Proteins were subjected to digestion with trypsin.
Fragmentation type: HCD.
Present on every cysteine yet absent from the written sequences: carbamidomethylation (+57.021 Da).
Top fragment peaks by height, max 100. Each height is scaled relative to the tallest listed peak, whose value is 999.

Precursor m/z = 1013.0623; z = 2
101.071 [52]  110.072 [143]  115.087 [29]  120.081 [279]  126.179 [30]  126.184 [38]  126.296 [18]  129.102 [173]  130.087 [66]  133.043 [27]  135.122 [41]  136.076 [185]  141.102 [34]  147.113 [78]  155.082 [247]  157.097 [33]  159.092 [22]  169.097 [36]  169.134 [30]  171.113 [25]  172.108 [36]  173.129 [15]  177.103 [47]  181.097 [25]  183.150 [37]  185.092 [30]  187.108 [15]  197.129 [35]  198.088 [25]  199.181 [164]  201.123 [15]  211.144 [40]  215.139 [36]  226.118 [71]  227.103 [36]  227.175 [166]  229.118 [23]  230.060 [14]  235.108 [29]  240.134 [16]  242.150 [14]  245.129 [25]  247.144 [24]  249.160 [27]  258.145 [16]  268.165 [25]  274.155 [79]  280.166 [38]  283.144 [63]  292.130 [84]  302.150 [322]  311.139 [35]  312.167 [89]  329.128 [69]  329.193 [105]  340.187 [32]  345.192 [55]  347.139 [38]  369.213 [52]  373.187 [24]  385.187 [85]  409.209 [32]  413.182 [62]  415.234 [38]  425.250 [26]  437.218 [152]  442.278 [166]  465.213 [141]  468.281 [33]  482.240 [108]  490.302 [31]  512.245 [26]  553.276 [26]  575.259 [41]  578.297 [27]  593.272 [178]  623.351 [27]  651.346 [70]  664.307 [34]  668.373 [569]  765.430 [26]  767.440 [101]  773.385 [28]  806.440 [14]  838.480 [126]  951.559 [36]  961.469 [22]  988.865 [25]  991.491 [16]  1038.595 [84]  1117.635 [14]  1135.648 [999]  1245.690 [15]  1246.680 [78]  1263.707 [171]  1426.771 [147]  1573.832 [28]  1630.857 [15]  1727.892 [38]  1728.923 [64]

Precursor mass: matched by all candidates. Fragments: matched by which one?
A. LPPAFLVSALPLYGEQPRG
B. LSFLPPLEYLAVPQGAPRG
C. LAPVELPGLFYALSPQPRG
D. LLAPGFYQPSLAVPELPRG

Candidate D. Matches (b and y ions) = 2 for A, 2 for B, 1 for C and 13 for D.

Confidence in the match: 0.99
Peaks accounted for: y3 329.193, y4 442.278, y6 668.373, y7 767.440, y8 838.480, y9 951.559, y10 1038.595, y11 1135.648, y12 1263.707, y13 1426.771, y14 1573.832, y15 1630.857, b2 227.175, y3-17 312.167, y4-17 425.250, y6-17 651.346, y11-18 1117.635, y12-18 1245.690, y12-17 1246.680, y12-18(2+) 623.351, a2 199.181, internal-AP-28 141.102, internal-PG 155.082, internal-PS-28 157.097, internal-AP 169.097, internal-VP-28 169.134, internal-AV 171.113, internal-SL-28 173.129, internal-LP-28 183.150, internal-PS 185.092, internal-VP 197.129, internal-SL 201.123, internal-LP 211.144, internal-QP 226.118, internal-PE 227.103, internal-AVP 268.165, internal-FY-28 283.144, internal-YQ 292.130, internal-PGF 302.150, internal-FY 311.139, internal-PEL 340.187, internal-PSLA 369.213, internal-APGF 373.187, internal-PGFY 465.213, internal-PSLAV 468.281, internal-PGFYQ 593.272, imm. Q 101.071, imm. F 120.081, imm. Y 136.076